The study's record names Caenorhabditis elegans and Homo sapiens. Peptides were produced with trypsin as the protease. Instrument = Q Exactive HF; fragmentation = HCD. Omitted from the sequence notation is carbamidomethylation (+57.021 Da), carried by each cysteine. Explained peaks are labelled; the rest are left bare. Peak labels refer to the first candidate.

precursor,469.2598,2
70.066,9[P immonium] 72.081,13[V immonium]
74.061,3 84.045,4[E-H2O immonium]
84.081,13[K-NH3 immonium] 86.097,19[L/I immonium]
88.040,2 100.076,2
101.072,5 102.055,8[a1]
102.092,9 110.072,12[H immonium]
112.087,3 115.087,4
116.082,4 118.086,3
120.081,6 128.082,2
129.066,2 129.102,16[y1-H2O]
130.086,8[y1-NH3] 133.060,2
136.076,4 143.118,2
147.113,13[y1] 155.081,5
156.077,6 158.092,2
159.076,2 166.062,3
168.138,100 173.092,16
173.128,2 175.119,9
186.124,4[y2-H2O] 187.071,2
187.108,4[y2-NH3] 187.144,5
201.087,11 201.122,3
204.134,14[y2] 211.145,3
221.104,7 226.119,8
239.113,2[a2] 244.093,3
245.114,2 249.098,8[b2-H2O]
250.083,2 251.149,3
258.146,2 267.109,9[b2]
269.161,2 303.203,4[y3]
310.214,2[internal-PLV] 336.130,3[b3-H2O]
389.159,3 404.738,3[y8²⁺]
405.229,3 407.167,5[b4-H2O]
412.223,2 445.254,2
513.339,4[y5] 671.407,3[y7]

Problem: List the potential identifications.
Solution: EHSAPLVGK [99%]

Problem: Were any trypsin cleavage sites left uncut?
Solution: No, none.

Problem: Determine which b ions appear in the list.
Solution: b2.